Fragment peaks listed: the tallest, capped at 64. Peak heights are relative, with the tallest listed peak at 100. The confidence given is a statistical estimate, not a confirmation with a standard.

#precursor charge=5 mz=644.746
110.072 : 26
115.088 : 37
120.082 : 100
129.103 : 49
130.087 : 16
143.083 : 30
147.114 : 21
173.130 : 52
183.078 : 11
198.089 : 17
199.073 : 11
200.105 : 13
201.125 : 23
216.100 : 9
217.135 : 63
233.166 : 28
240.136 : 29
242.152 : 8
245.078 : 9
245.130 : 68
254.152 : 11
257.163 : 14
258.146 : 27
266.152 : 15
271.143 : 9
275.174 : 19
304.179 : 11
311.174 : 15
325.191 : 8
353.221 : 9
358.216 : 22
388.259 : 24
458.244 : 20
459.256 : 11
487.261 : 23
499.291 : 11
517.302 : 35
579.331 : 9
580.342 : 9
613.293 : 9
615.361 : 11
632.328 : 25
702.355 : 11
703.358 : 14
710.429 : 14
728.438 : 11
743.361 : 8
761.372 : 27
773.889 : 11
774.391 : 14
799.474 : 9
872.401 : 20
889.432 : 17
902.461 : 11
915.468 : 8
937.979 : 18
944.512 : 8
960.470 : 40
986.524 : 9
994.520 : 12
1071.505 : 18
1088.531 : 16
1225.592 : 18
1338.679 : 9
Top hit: AAQSLFPFIEKLAASVHALHQAQEDELQK
Confidence in the match: 99%
Intensity explained: 78% | Bond coverage: 17 of 28 | Precursor neutral mass: 3218.694 Da | Residues whose order the peaks leave open: S4-K11, A14-V16, H17-A18
Labelled peaks: 120.082 Imm-F; 245.130 FP internal; 217.135 FP-28 internal; 173.130 SL-28 internal; 129.103 y1-18; 960.470 y8; 115.088 a2; 517.302 y4; 143.083 b2; 761.372 y6; 258.146 y2-17; 110.072 Imm-H; 632.328 y5; 388.259 y3; 201.125 SL internal; 487.261 PFIE internal; 358.216 LFP internal; 147.114 y1; 872.401 y7-17; 275.174 y2; 1225.592 y10; 937.979 y17^2+; 1071.505 y9-17; 198.089 QS-18 internal; 889.432 y7; 1088.531 y9; 130.087 y1-17; 257.163 y2-18; 774.391 y13^2+ isotope; 200.105 AQ internal; 994.520 y18^2+; 773.889 y13^2+; 902.461 y16^2+; 728.438 PFIEKL internal; 499.291 y4-18; 271.143 b3; 245.078 ED internal; 613.293 y10^2+; 216.100 QS internal; 1338.679 y11; 743.361 y6-18; 242.152 LQ internal

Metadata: Sample organism: Homo sapiens. Digest: trypsin. Fragmentation type: HCD.